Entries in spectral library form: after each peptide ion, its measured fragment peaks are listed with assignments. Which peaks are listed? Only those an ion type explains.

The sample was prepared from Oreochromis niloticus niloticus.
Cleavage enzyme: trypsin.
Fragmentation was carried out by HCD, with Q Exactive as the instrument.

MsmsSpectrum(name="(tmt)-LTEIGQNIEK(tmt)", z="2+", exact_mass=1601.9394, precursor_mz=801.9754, mass=[101.07, 230.17, 231.10, 243.11, 300.13, 315.26, 343.25, 376.28, 444.30, 487.31, 505.32, 545.35, 573.34, 618.40, 658.44, 686.43, 732.45, 743.45, 792.97, 793.46, 843.51, 860.50, 871.51, 917.52, 985.55, 1030.61, 1098.63, 1227.68, 1260.70], intensity=[16, 999, 11, 13, 13, 194, 300, 280, 103, 23, 165, 79, 313, 55, 19, 111, 68, 54, 64, 70, 20, 18, 61, 168, 97, 67, 23, 39, 75], annotation=["imm(Q)", "intact tag", "int. TE", "int. QN", "int. GQN", "a1", "b1", "y1", "b2", "y2-H2O", "y2", "a3", "b3", "y3", "a4", "b4", "y4", "b5", "precursor-H2O 2+", "precursor-NH3 2+", "a6", "y5", "b6", "y6", "b7", "y7", "b8", "b9", "y9"])
How sure: very strong, 99%

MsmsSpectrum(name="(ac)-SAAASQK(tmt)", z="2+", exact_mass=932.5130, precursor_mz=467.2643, mass=[101.07, 102.06, 115.09, 143.08, 159.08, 183.08, 198.09, 201.09, 214.12, 216.10, 230.11, 230.17, 244.13, 254.11, 272.12, 322.70, 325.15, 343.16, 359.25, 376.28, 486.33, 487.31, 504.34, 573.36, 574.34, 591.37, 644.39, 662.41, 715.43, 733.44, 804.48], intensity=[32, 14, 82, 133, 46, 999, 12, 681, 24, 35, 26, 302, 134, 44, 758, 29, 10, 80, 11, 555, 18, 98, 259, 30, 33, 578, 55, 300, 12, 34, 15], annotation=["imm(Q)", "a1", "int. AA-CO", "int. AA", "int. AS", "b2-H2O", "int. SQ-H2O", "b2", "int. AAA", "int. SQ", "int. AAS", "intact tag", "a3", "b3-H2O", "b3", "y4-H2O 2+", "b4-H2O", "b4", "y1-NH3", "y1", "y2-H2O", "y2-NH3", "y2", "y3-H2O", "y3-NH3", "y3", "y4-H2O", "y4", "y5-H2O", "y5", "y6"])
How sure: very strong, 99%

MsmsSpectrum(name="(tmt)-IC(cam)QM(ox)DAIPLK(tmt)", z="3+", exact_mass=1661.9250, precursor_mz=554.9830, mass=[101.07, 133.04, 183.15, 211.14, 230.17, 263.07, 293.71, 315.26, 343.25, 376.28, 391.13, 475.29, 489.36, 503.29, 551.16, 568.40, 586.41, 603.35, 631.34, 699.50, 778.38, 829.41, 893.41, 900.45, 936.45, 964.44, 1013.53, 1077.52], intensity=[48, 20, 159, 35, 322, 128, 244, 63, 170, 596, 23, 17, 292, 185, 19, 17, 999, 34, 260, 37, 14, 190, 192, 103, 29, 173, 25, 24], annotation=["imm(Q)", "imm(C(cam))", "int. IP-CO", "int. IP", "intact tag", "int. M(ox)D", "y3 2+", "a1", "b1", "y1", "int. QM(ox)D", "a2", "y2", "b2", "int. C(cam)QM(ox)D", "y3-H2O", "y3", "a3", "b3", "y4", "b4", "b5-CH4SO", "b5", "b6-CH4SO", "a6", "b6", "b7-CH4SO", "b7"])
How sure: very strong, 99%

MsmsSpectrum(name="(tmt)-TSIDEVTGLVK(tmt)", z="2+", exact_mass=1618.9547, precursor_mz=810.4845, mass=[102.06, 230.17, 303.22, 331.22, 376.28, 390.26, 418.25, 475.34, 503.34, 531.33, 588.43, 645.45, 646.36, 746.50, 747.41, 775.40, 801.48, 845.57, 846.48, 874.47, 974.61, 975.52, 1032.54, 1089.64, 1145.62, 1244.70, 1289.75, 1290.76], intensity=[14, 999, 71, 166, 519, 22, 153, 129, 45, 54, 44, 112, 269, 126, 31, 186, 66, 48, 32, 97, 104, 52, 71, 55, 86, 47, 25, 32], annotation=["imm(E)", "intact tag", "a1", "b1", "y1", "a2", "b2", "y2", "a3", "b3", "y3", "y4", "b4", "y5", "a5", "b5", "precursor-H2O 2+", "y6", "a6", "b6", "y7", "b7", "b8", "y8", "b9", "b10", "y10", "y10 13C"])
How sure: very strong, 99%